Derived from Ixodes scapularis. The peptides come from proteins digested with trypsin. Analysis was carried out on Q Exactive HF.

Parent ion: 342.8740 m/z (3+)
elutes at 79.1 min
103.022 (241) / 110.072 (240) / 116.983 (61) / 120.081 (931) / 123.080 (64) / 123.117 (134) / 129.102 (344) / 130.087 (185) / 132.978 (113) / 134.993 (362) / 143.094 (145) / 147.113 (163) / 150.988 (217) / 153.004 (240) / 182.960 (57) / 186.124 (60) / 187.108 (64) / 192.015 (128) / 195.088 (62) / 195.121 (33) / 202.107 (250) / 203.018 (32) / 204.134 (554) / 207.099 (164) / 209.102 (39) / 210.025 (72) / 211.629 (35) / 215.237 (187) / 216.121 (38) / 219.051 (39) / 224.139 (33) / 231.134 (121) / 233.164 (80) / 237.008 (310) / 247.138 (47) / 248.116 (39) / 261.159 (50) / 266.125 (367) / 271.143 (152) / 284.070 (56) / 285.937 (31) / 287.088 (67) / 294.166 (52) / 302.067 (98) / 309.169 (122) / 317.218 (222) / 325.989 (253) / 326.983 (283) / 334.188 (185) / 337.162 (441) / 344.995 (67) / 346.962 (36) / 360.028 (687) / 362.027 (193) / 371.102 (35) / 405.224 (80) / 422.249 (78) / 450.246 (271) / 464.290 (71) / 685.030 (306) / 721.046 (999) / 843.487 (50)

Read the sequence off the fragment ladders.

The neutral mass of the precursor (m/z 342.8740, 3+) is 1025.600 Da.

y-ion series, C-terminus onward, starting at 19.018 (water plus a proton):
y1 147.113: +128.095 = K
y2 204.134: +57.021 = G
y3 317.218: +113.084 = L/I
y4 464.290: +147.072 = F
The last y ion falls 562.32 short of MH+, which corresponds to residues left unassigned

b ions: N-terminus first, starting mass one proton (1.007):
b? 266.125: +265.118 = a gap (could be H + Q, in either order)
b? 337.162: +71.037 = A
b? 450.246: +113.084 = L/I

b 450.246 plus y 464.290 differs from the neutral mass plus two protons by 113.08 = L/I

Combined: [265.118 Da]ALLFLGK. These steps give only the mass of each gap. Leu and Ile weigh the same, so both are written L.

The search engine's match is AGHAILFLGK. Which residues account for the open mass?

265.118 = AGH (calculated 265.117)
The whole peptide comes to 1025.602 Da, against 1025.600 measured.

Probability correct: 99%
Peak assignments: 110.07 (imm(H)) | 120.08 (imm(F)) | 129.10 (y1-H2O) | 130.09 (y1-NH3) | 147.11 (y1) | 186.12 (y2-H2O) | 187.11 (y2-NH3) | 204.13 (y2) | 248.12 (b3-H2O) | 266.13 (b3) | 309.17 (a4) | 317.22 (y3) | 337.16 (b4) | 422.25 (a5) | 450.25 (b5) | 464.29 (y4)